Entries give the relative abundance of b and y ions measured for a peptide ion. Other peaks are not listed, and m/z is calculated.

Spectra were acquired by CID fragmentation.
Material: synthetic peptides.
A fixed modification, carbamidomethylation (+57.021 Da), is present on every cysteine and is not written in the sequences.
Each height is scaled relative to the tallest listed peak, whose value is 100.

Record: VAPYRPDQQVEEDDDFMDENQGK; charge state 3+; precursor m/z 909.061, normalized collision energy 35
332.193	6	y3
411.177	3	y7^2
446.236	21	y4
484.711	3	y8^2
528.267	12	b9^2
542.224	6	y9^2
575.278	21	y5
577.801	9	b10^2
587.330	15	b5
642.323	21	b11^2
657.251	3	y11^2
684.383	3	b6
690.305	65	y6
706.844	12	b12^2
721.772	12	y12^2
764.357	24	b13^2
786.294	21	y13^2
799.410	21	b7
821.346	74	y7
821.871	53	b14^2
835.828	24	y14^2
879.384	68	b15^2
899.857	62	y15^2
927.468	6	b8
952.919	21	b16^2
963.887	9	y16^2
968.414	32	y8
1018.439	38	b17^2
1021.400	3	y17^2
1055.527	24	b9
1069.926	21	y18^2
1075.952	21	b18^2
1083.441	29	y9
1140.474	32	b19^2
1147.977	18	y19^2
1154.595	21	b10
1197.495	12	b20^2
1198.468	24	y10
1229.509	6	y20^2
1261.524	38	b21^2
1278.035	100	y21^2
1283.638	12	b11
1290.035	12	b22^2
1313.495	32	y11
1412.680	3	b12
1442.538	15	y12
1571.580	15	y13
1670.649	6	y14

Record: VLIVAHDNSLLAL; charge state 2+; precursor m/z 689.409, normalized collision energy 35
203.139	2	y2
316.223	3	y3
429.307	2	y4
531.801	13	b10^2
583.332	2	y11^2
588.343	54	b11^2
623.861	100	b12^2
633.408	1	b6
862.478	1	b8
949.510	3	b9
1052.573	1	y10
1062.594	18	b10
1175.678	17	b11
1246.715	1	b12

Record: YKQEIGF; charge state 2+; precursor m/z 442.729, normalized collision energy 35
166.086	68	y1
223.108	92	y2
275.137	5	b4^2
292.166	41	b2
331.679	1	b5^2
336.192	24	y3
360.190	34	b6^2
361.198	4	y6^2
420.224	31	b3
465.234	3	y4
549.267	19	b4
593.293	47	y5
662.351	100	b5
719.372	62	b6
721.388	17	y6

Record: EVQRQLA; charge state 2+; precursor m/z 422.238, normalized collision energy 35
203.139	11	y2
229.118	9	b2
308.182	4	y5^2
321.172	4	b5^2
331.198	9	y3
357.177	11	b3
377.714	100	b6^2
487.299	22	y4
615.357	22	y5
641.337	9	b5

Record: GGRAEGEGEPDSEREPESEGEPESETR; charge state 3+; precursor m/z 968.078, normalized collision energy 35
276.167	4	y2
471.231	7	b5
492.241	10	y4
528.253	2	b6
657.295	11	b7
714.317	11	b8
718.337	28	y6
778.832	13	b15^2
816.361	22	y14^2
843.359	30	b9
847.379	2	y7
880.882	2	y15^2
891.880	17	b17^2
904.401	17	y8
924.398	100	y16^2
935.396	2	b18^2
940.412	2	b10
981.912	1	y17^2
999.917	16	b19^2
1028.428	4	b20^2
1030.438	44	y18^2
1033.443	3	y9
1055.439	58	b11
1092.949	43	b21^2
1094.959	2	y19^2
1120.475	14	y10
1123.470	23	y20^2
1141.476	1	b22^2
1142.471	1	b12
1205.997	20	b23^2
1216.502	23	y22^2
1249.518	2	y11
1271.513	9	b13
1281.023	3	y23^2
1314.034	41	b25^2
1316.542	11	y24^2
1346.571	18	y12
1364.558	2	b26^2
1475.613	3	y13

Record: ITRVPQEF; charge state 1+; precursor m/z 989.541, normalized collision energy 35
371.240	39	b3
423.187	2	y3
470.309	29	b4
520.240	53	y4
619.309	7	y5
695.420	16	b6
775.410	15	y6
824.462	100	b7
876.457	4	y7

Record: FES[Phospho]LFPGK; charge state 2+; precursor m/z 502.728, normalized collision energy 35
147.113	5	y1
204.134	11	y2
224.631	1	y4^2
277.118	38	b2
281.173	12	y5^2
301.187	100	y3
364.673	4	y6^2
429.194	15	y7^2
444.117	21	b3
448.255	43	y4
557.201	3	b4
561.340	18	y5
704.269	18	b5
728.338	41	y6
801.322	3	b6
857.380	9	y7
858.343	9	b7

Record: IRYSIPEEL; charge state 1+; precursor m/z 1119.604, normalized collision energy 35
433.256	2	b3
487.240	15	y4
520.288	5	b4
600.324	2	y5
633.372	13	b5
730.425	2	b6
859.467	47	b7
988.510	48	b8
1006.520	100	y8

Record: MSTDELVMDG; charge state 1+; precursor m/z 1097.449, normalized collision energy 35
435.154	3	b4
534.259	5	y5
564.197	4	b5
663.302	4	y6
677.281	21	b6
776.349	82	b7
778.329	3	y7
879.376	7	y8
907.390	53	b8
1022.417	100	b9

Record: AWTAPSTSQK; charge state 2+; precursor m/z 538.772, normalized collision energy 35
258.124	45	b2
359.171	20	b3
430.208	20	b4
647.336	75	y6
718.373	35	y7
819.421	100	y8

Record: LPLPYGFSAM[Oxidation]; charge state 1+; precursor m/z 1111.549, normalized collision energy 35
471.191	4	y4
528.212	4	y5
584.344	7	b5
641.366	5	b6
691.276	2	y6
788.328	100	y7
875.466	5	b8
901.412	13	y8
946.503	23	b9
998.465	6	y9

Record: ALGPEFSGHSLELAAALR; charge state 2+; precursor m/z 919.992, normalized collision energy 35
288.203	1	y2
359.240	3	y3
430.277	5	y4
468.245	1	b5
501.314	7	y5
540.812	1	y10^2
612.838	1	y12^2
614.398	12	y6
615.314	5	b6
686.373	7	y13^2
740.875	2	b15^2
743.441	10	y7
750.894	1	y14^2
759.367	1	b8
799.420	24	y15^2
827.931	100	y16^2
856.525	11	y8
884.473	8	y17^2
896.426	11	b9
943.557	29	y9
983.458	4	b10
1080.616	16	y10
1096.542	4	b11
1137.637	29	y11
1224.670	35	y12
1225.585	24	b12
1338.669	6	b13
1371.738	13	y13
1409.706	5	b14
1480.743	5	b15
1500.781	2	y14
1551.780	2	b16
1654.855	1	y16
1664.864	3	b17

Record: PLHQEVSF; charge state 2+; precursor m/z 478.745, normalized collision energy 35
166.086	35	y1
211.144	1	b2
253.118	75	y2
303.156	7	b5^2
348.203	9	b3
352.187	22	y3
373.677	6	y6^2
396.206	60	b7^2
430.219	1	y7^2
605.304	23	b5
609.288	6	y5
704.373	100	b6
746.347	1	y6
791.405	47	b7